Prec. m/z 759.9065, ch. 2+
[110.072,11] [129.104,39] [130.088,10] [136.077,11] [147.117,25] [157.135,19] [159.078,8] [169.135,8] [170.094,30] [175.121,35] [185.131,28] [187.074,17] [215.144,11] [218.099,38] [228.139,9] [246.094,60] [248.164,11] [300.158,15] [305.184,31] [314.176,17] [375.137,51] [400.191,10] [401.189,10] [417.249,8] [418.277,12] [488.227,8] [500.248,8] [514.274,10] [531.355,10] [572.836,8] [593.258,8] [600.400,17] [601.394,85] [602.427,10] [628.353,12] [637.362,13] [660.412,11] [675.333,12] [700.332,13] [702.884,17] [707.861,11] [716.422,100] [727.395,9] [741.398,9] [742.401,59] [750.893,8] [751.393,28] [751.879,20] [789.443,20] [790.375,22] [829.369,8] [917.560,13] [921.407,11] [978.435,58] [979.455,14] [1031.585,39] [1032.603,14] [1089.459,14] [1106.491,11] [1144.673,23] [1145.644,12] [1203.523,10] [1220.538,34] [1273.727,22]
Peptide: NMEINKEELLGTK - almost certain, 99%
Mods: none
Monoisotopic mass: 1517.7759 Da
Bond coverage: 9 of 12
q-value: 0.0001
Source protein: Small ribosomal subunit protein mS35 (MRPS35, P82673)
Neutral mass: 1517.798 Da
Residues the ladder does not order: N5-K6
Assignments:
[110.072,11][?] [129.104,39][y1-H2O+] [130.088,10][y1-NH3+] [136.077,11][?] [147.117,25][y1+] [157.135,19][?] [159.078,8][?] [169.135,8][?] [170.094,30][?] [175.121,35][?] [185.131,28][?] [187.074,17][?] [215.144,11][?] [218.099,38][a2+] [228.139,9][?] [246.094,60][b2+] [248.164,11][y2+] [300.158,15][?] [305.184,31][y3+] [314.176,17][?] [375.137,51][b3+] [400.191,10][?] [401.189,10][?] [417.249,8][?] [418.277,12][?] [488.227,8][b4+] [500.248,8][?] [514.274,10][?] [531.355,10][y5+] [572.836,8][y10++] [593.258,8][?] [600.400,17][?] [601.394,85][?] [602.427,10][?] [628.353,12][y11-H2O++] [637.362,13][y11++] [660.412,11][?] [675.333,12][?] [700.332,13][?] [702.884,17][y12++] [707.861,11][?] [716.422,100][?] [727.395,9][?] [741.398,9][?] [742.401,59][?] [750.893,8][precursor-H2O++] [751.393,28][precursor-NH3++] [751.879,20][?] [789.443,20][y7+] [790.375,22][?] [829.369,8][?] [917.560,13][?] [921.407,11][?] [978.435,58][?] [979.455,14][?] [1031.585,39][y9+] [1032.603,14][?] [1089.459,14][?] [1106.491,11][?] [1144.673,23][y10+] [1145.644,12][?] [1203.523,10][?] [1220.538,34][?] [1273.727,22][y11+]
Another precursor seems to contribute: DAINQGMDEELER/2 at m/z 760.35, with y1+ (175.121), b2+ (187.074), b3+ (300.158), y3+ (417.249), y7+ (921.407), y8+ (978.435), y9+ (1106.491), y10+ (1220.538)

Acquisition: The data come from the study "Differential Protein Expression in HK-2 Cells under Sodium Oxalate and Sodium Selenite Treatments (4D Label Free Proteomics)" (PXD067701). Species of origin: Homo sapiens. Experimental condition: strain: HK-2; material: cells; treatment: sodium oxalate. Proteins were digested with trypsin. Spectra were recorded on Q Exactive using HCD fragmentation.